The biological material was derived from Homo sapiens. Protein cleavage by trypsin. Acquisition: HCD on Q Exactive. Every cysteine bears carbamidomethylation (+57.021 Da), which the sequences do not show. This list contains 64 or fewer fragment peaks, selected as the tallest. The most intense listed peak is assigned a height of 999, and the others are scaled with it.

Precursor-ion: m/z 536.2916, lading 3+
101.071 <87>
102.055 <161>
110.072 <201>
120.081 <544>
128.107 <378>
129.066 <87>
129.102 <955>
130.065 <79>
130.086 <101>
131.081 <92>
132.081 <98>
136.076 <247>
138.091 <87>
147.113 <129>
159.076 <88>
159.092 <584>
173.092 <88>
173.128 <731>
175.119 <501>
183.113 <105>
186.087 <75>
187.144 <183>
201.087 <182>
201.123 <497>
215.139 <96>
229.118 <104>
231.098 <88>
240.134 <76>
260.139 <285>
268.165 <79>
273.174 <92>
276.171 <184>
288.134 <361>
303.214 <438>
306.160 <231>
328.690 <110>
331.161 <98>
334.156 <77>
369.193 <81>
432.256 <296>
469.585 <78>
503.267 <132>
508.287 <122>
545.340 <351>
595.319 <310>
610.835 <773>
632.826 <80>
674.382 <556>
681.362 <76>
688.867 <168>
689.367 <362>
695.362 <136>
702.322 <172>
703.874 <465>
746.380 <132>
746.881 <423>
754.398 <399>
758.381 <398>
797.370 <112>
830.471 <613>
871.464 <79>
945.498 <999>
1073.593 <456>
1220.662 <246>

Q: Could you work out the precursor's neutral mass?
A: Take the m/z, subtract 1.00728, multiply what remains by 3, and you get 1605.853 Da.

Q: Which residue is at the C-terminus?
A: Arginine [R].

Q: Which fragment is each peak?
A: y1 175.119, y2 303.214, y3 432.256, y4 545.340, y4++ 273.174, y5 674.382, y7 830.471, y8 945.498, y9 1073.593, y10 1220.662, y10++ 610.835, y11++ 703.874, y11+++ 469.585, y12++ 754.398, y12+++ 503.267, b2 201.123, y5-H2O++ 328.690, y11-NH3++ 695.362, b2-H2O 183.113, b3-H2O 369.193, a2 173.128, int VE 229.118, int TW-CO 260.139, int FK 276.171, int TW 288.134, int WF-CO 306.160, int WF 334.156, immonium E 102.055, immonium F 120.081, immonium W 159.092

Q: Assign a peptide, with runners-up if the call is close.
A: VTWFKDGVEIEKR - 99%